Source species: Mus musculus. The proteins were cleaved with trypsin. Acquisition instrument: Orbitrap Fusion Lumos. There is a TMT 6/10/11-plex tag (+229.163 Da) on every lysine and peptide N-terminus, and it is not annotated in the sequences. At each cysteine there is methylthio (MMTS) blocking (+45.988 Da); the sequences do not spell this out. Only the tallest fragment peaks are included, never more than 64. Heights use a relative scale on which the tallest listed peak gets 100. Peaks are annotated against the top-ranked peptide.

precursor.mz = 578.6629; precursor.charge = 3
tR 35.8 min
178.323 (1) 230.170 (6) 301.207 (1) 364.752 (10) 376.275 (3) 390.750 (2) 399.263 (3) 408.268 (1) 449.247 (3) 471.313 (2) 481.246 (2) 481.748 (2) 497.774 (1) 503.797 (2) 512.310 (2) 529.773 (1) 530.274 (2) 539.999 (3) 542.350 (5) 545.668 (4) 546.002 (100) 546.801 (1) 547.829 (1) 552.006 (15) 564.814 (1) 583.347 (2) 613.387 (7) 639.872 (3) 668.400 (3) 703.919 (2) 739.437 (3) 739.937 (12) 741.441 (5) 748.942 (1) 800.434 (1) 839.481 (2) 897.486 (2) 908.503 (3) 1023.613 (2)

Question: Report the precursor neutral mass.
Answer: 1732.967 Da; that is (m/z − 1.00728) times 3.

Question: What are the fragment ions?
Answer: 230.170 = cleaved tag, 301.207 = b1, 364.752 = y4^2+, 376.275 = y1, 399.263 = y5-H3PO4^2+, 471.313 = b3, 512.310 = y7-H3PO4^2+, 542.350 = b4, 546.002 = prec-H3PO4^3+, 547.829 = y8-H3PO4^2+, 583.347 = y9-H3PO4^2+, 613.387 = b5, 668.400 = y11-H3PO4^2+, 839.481 = b7, 908.503 = b8-H3PO4, 1023.613 = y7-H3PO4

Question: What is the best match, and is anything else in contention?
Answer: AGLAAPES(+79.97)PVRK
Probability correct: 99%

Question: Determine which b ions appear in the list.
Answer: b1, b3, b4, b5 and b7.